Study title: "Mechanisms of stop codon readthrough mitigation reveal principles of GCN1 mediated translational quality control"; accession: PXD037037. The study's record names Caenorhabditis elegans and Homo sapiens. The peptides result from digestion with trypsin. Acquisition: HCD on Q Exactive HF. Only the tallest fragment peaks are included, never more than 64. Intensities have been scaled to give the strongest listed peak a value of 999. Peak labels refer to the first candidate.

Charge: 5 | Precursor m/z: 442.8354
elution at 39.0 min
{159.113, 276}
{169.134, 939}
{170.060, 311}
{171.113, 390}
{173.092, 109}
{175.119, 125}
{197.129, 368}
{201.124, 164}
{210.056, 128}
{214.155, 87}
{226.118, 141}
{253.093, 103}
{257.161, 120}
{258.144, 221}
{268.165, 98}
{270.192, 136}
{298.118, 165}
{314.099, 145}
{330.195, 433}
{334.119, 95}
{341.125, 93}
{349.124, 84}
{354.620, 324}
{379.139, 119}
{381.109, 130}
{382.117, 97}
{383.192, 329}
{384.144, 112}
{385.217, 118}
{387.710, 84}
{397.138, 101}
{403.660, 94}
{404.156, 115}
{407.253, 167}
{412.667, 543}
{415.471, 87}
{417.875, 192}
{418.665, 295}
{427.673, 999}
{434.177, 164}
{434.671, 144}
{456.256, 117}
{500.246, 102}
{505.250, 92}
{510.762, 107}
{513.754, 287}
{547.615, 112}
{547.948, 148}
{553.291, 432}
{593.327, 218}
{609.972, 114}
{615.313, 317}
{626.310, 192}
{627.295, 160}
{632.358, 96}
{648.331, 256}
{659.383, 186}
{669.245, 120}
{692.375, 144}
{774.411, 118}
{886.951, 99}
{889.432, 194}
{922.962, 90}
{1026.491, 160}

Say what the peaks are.
659.38 is y5 | 330.20 is y5²⁺ | 774.41 is y6 +D | 387.71 is y6²⁺ | 889.43 is y7 +D | 1026.49 is y8 +H | 513.75 is y8²⁺ | 626.31 is y10²⁺ +PQ | 417.88 is y10³⁺ | 886.95 is y14²⁺ | 615.31 is y15³⁺ +A | 648.33 is y16³⁺ +V | 171.11 is b2 +AV | 268.17 is b3 +P | 553.29 is b6 +VAD | 258.14 is y2-NH3 | 257.16 is y4-NH3²⁺ | 383.19 is internal PVAD | 385.22 is internal DLR | 407.25 is internal LRH | 456.26 is internal ADLR | 500.25 is internal DERV

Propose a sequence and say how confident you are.
AVPVADLRHPQHDDERVQK (prob. 0.99)

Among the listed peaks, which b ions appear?
b2, b3 and b6.